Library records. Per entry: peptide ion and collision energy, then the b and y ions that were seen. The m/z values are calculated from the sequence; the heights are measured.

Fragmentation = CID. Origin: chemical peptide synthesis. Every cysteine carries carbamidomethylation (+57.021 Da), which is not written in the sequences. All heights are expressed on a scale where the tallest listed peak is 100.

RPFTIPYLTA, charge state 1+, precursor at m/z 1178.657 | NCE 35
401.230,"14.3" b3
467.250,"11.9" y4
502.277,"15.3" b4
564.303,"18.1" y5
615.361,"11.4" b5
677.387,"9.7" y6
712.414,"8.5" b6
875.477,"28.8" b7
925.503,"1.4" y8
988.561,"45.8" b8
1022.556,"6.3" y9
1089.609,"100.0" b9

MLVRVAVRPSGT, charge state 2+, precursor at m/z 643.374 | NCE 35
245.132,"15.6" b2
264.119,"0.8" y3
335.707,"0.6" b6++
344.193,"8.2" y7++
344.200,"8.2" b3
361.172,"24.8" y4
385.241,"0.5" b7++
463.292,"74.6" b8++
471.778,"6.5" y9++
500.301,"48.2" b4
511.818,"4.2" b9++
517.273,"25.3" y5
521.312,"24.9" y10++
555.334,"15.1" b10++
577.854,"8.0" y11++
583.845,"45.4" b11++
599.370,"16.5" b5
616.341,"31.1" y6
670.407,"19.1" b6
687.378,"63.5" y7
769.475,"52.8" b7
786.447,"100.0" y8
925.576,"47.5" b8
942.548,"1.4" y9
1022.629,"0.6" b9
1041.616,"1.0" y10
1109.661,"0.1" b10
1154.700,"0.2" y11
1166.683,"1.6" b11

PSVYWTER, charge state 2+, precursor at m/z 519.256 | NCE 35
175.119,"3.4" y1
185.092,"14.8" b2
284.160,"16.6" b3
304.162,"4.5" y2
377.680,"0.6" y5++
405.209,"22.8" y3
427.214,"1.3" y6++
447.224,"12.5" b4
470.730,"0.9" y7++
591.289,"55.2" y4
633.303,"5.7" b5
734.351,"1.8" b6
754.352,"100.0" y5
853.420,"59.2" y6
863.393,"3.8" b7
940.452,"33.4" y7

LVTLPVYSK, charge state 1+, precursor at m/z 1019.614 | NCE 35
314.207,"1.7" b3
397.208,"12.7" y3
427.292,"1.1" b4
496.277,"2.5" y4
524.344,"1.3" b5
593.329,"100.0" y5
623.413,"2.2" b6
706.413,"11.2" y6
786.476,"2.3" b7
807.461,"22.6" y7
873.508,"2.1" b8
906.529,"1.2" y8

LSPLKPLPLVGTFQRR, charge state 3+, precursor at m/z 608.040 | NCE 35
175.119,"0.1" y1
201.123,"0.9" b2
230.143,"0.1" y3++
270.181,"0.1" b5++
298.176,"1.4" b3
303.677,"0.2" y4++
331.220,"0.1" y2
354.201,"0.2" y5++
375.250,"0.2" b7++
382.712,"0.3" y6++
411.260,"1.4" b4
423.776,"0.5" b8++
432.246,"0.5" y7++
459.279,"0.4" y3
480.318,"0.5" b9++
529.852,"2.4" b10++
537.314,"1.9" y9++
539.355,"0.7" b5
558.363,"3.2" b11++
593.856,"4.4" y10++
636.408,"0.6" b6
642.383,"100.0" y11++
682.421,"0.6" b13++
706.430,"25.6" y12++
707.395,"1.8" y5
746.450,"0.4" b14++
749.492,"0.6" b7
762.972,"11.0" y13++
811.499,"41.1" y14++
824.501,"2.6" b15++
846.545,"0.6" b8
855.015,"2.4" y15++
863.485,"0.6" y7
959.629,"0.3" b9
976.569,"0.2" y8
1058.697,"0.1" b10
1216.766,"0.1" b12
1363.835,"0.1" b13
1491.893,"0.1" b14

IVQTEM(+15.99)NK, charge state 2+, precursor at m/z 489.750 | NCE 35
147.113,"6.9" y1
213.160,"49.2" b2
261.156,"15.6" y2
269.121,"7.1" y4++
341.218,"15.0" b3
383.674,"71.7" y6++
433.208,"34.4" y7++
442.266,"16.5" b4
537.234,"2.4" y4
571.309,"28.9" b5
638.281,"44.2" y5
718.344,"26.7" b6
766.340,"100.0" y6
832.387,"25.3" b7
865.408,"11.3" y7

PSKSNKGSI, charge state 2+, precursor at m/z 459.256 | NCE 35
132.102,"1.7" y1
185.092,"23.1" b2
219.134,"9.2" y2
276.155,"3.3" y3
313.187,"30.5" b3
321.682,"18.2" b6++
350.193,"13.8" b7++
367.214,"64.3" y7++
393.709,"89.2" b8++
400.219,"8.7" b4
404.250,"23.0" y4
410.730,"82.0" y8++
514.262,"6.0" b5
518.293,"9.2" y5
605.325,"100.0" y6
642.357,"26.3" b6
699.378,"16.8" b7
733.420,"50.0" y7
786.410,"7.3" b8
820.452,"43.2" y8

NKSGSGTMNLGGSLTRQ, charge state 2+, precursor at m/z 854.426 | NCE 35
243.145,"2.2" b2
303.178,"5.7" y2
330.177,"6.6" b3
382.174,"1.0" b8++
387.199,"2.8" b4
404.225,"6.1" y3
416.238,"3.5" y8++
439.195,"2.4" b9++
473.259,"0.8" y9++
474.231,"4.8" b5
517.309,"7.9" y4
524.248,"1.3" b11++
531.252,"1.7" b6
596.275,"3.0" b13++
604.341,"9.8" y5
632.300,"4.6" b7
661.330,"12.0" y13++
661.363,"12.0" y6
689.841,"21.8" y14++
703.341,"1.6" b15++
718.384,"49.8" y7
733.357,"36.7" y15++
763.340,"16.0" b8
781.391,"100.0" b16++
797.404,"34.3" y16++
831.468,"29.7" y8
877.383,"6.5" b9
945.511,"19.8" y9
990.467,"15.7" b10
1047.489,"4.1" b11
1076.552,"17.2" y10
1104.510,"4.9" b12
1177.599,"11.7" y11
1191.542,"2.8" b13
1234.621,"21.0" y12
1304.626,"8.3" b14
1321.653,"9.0" y13
1378.674,"31.8" y14
1405.674,"6.8" b15
1465.706,"47.1" y15
1561.775,"1.9" b16

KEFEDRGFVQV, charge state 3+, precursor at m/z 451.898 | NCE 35
203.110,"0.1" b3++
246.145,"1.6" y2
258.145,"0.1" b2
325.145,"0.1" b5++
345.213,"0.7" y3
353.206,"0.1" y6++
405.213,"1.0" b3
410.719,"0.3" y7++
475.241,"0.1" y8++
492.282,"0.1" y4
505.241,"6.2" b8++
534.256,"0.2" b4
549.303,"0.1" y5
554.775,"36.0" b9++
613.296,"0.3" y10++
618.804,"100.0" b10++
649.283,"0.1" b5
1009.474,"0.1" b8
1108.542,"0.1" b9

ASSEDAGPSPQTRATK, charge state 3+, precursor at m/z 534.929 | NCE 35
147.113,"0.1" y1
159.076,"2.0" b2
160.102,"0.1" y3++
238.153,"0.1" y4++
246.108,"0.2" b3
248.160,"0.2" y2
288.677,"0.1" y5++
319.198,"0.1" y3
375.151,"1.6" b4
401.233,"1.9" y7++
444.749,"0.4" y8++
475.299,"0.1" y4
490.178,"3.0" b5
493.275,"15.8" y9++
521.786,"28.8" y10++
557.304,"17.1" y11++
561.215,"1.8" b6
576.346,"0.5" y5
614.818,"23.2" y12++
618.237,"1.2" b7
642.794,"0.1" b13++
678.313,"0.2" b14++
679.339,"11.2" y13++
715.289,"0.4" b8
722.855,"100.0" y14++
728.837,"0.3" b15++
766.371,"7.8" y15++
801.458,"0.3" y7
802.321,"0.2" b9
888.490,"0.1" y8
985.543,"0.1" y9
1027.433,"0.1" b11

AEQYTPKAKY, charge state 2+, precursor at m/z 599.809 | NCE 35
182.081,"5.5" y1
201.087,"18.6" b2
303.684,"1.1" y5++
310.176,"14.0" y2
329.146,"37.7" b3
354.208,"0.7" y6++
381.213,"15.3" y3
409.706,"18.2" b7++
435.740,"1.0" y7++
445.224,"0.4" b8++
492.209,"39.0" b4
499.769,"100.0" y8++
509.272,"35.5" b9++
509.308,"35.5" y4
564.290,"16.7" y9++
593.257,"6.7" b5
606.361,"54.8" y5
690.309,"9.1" b6
707.409,"64.0" y6
818.404,"7.0" b7
870.472,"65.3" y7
889.441,"30.1" b8
998.531,"17.4" y8
1017.536,"21.2" b9